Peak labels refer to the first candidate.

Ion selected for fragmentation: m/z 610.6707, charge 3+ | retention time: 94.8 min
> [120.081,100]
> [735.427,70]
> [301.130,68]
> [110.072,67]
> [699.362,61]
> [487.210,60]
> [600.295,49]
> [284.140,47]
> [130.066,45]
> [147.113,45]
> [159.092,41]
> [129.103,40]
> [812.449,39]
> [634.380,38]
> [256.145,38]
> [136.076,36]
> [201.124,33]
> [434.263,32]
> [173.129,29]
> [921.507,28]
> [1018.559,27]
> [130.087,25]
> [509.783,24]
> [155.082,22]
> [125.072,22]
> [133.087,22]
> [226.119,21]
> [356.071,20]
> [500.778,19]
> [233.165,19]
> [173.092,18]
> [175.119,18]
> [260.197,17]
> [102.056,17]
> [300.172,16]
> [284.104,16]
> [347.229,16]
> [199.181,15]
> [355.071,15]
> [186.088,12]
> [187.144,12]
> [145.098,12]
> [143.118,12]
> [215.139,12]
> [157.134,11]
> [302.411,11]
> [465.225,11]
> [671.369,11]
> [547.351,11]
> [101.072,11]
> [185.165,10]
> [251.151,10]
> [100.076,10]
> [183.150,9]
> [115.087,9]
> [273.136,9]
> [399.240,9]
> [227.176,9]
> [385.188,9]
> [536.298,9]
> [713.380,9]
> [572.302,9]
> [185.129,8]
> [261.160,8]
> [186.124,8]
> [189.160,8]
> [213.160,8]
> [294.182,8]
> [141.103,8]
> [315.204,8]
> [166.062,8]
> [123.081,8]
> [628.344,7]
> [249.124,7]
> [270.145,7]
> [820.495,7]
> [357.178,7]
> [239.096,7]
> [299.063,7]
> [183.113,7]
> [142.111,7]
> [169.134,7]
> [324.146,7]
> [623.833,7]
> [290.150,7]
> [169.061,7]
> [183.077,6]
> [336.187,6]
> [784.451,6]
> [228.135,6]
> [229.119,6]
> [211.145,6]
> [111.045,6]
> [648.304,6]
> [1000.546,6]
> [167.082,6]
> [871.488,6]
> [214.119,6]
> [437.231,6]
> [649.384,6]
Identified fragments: 110.072 (immonium H) | 129.103 (y1-H2O) | 130.087 (y1-NH3) | 136.076 (immonium Y) | 147.113 (y1) | 159.092 (immonium W) | 173.129 (SI-CO internal) | 183.113 (SI-H2O internal) | 183.150 (LP-CO internal) | 185.165 (LV-CO internal) | 201.124 (SI internal) | 211.145 (LP internal) | 213.160 (LV internal) | 256.145 (PW-CO internal) | 260.197 (y2) | 273.136 (a2) | 284.140 (PW internal) | 300.172 (WL internal) | 301.130 (b2) | 324.146 (HW internal) | 347.229 (y3) | 385.188 (PWT internal) | 399.240 (WLV internal) | 434.263 (y4) | 437.231 (HWL internal) | 487.210 (b3) | 500.778 (y9-H2O(2+)) | 509.783 (y9(2+)) | 536.298 (HWLV internal) | 547.351 (y5) | 572.302 (a4) | 600.295 (b4) | 634.380 (y6) | 671.369 (a5) | 699.362 (b5) | 735.427 (y7) | 784.451 (a6) | 812.449 (b6) | 921.507 (y8) | 1000.546 (y9-H2O) | 1018.559 (y9)
Hits: {"YHWLVLPWTSISSLK": 0.99}
Molecular formula: C90H132N20O21 | Calculated mass: 1828.9876 Da | Share of listed intensity explained: 60% | Backbone bonds with an ion: 13 of 14 | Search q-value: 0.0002 | Protein: Aprataxin (APTX, Q7Z2E3) | Residues: 214-228 | Taxon: Homo sapiens | Stretches of unproven order: Y1-H2

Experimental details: Origin (species): Homo sapiens. Sample details: strain: U2OS; material: cells; treatment: MG132 (proteasome inhibitor); dose: 10 µM; time: 4 h; medium: DMEM with 10% fetal bovine serum; extract: diGly (K-ε-GG) antibody enrichment; fraction: pool P1. Digestion of the proteins employed trypsin. MS/MS on Q Exactive, fragmentation by HCD.